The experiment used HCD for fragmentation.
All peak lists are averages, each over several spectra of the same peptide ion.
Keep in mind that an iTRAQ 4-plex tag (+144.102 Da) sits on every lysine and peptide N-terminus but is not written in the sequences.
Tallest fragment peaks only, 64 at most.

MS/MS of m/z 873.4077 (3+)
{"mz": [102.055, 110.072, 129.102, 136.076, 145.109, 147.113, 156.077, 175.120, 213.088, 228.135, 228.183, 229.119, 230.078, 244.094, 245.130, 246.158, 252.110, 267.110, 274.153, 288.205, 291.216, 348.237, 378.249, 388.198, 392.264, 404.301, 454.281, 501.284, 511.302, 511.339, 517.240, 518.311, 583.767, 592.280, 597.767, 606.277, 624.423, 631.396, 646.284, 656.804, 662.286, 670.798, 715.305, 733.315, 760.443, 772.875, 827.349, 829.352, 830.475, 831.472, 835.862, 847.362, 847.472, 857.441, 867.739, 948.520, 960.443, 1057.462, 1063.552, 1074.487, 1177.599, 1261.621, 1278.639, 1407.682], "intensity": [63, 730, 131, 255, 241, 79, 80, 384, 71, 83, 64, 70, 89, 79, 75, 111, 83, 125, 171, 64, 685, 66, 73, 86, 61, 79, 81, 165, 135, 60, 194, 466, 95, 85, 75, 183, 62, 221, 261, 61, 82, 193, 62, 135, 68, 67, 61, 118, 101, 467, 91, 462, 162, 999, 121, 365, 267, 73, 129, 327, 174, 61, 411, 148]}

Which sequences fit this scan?
  ENEESNINHETNDTSEIPFVR | 99%

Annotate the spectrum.
175.120 y1 +R; 518.311 y4 +PFV; 631.396 y5 +I; 760.443 y6 +E; 847.472 y7 +S; 948.520 y8 +T; 1063.552 y9 +D; 1177.599 y10 +N; 1278.639 y11 +T; 1407.682 y12 +E; 772.875 y13++ +H; 274.153 b1 +E; 388.198 b2 +N; 517.240 b3 +E; 646.284 b4 +E; 733.315 b5 +S; 847.362 b6 +N; 960.443 b7 +I; 1074.487 b8 +N; 606.277 b9++ +H; 670.798 b10++ +E; 835.862 b13++ +TND; 501.284 y4-NH3; 1261.621 y11-NH3; 715.305 b5-H2O; 829.352 b6-H2O; 1057.462 b8-NH3; 597.767 b9-NH3++; 662.286 b10-NH3++; 827.349 b13-NH3++; 246.158 a1; 867.739 precursor-NH3+++; 228.135 NI internal; 230.078 ND internal; 244.094 NE internal; 245.130 PF internal; 252.110 NH internal; 267.110 HE internal; 102.055 E immonium; 110.072 H immonium; 145.109 cleaved tag

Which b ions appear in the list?
b1, b2, b3, b4, b5, b6, b7, b8, b9, b10 and b13.

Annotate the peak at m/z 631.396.
Identity of m/z 631.396: y5 - the last 5 residues (IPFVR), charge 1+.

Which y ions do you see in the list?
y1, y4, y5, y6, y7, y8, y9, y10, y11, y12 and y13.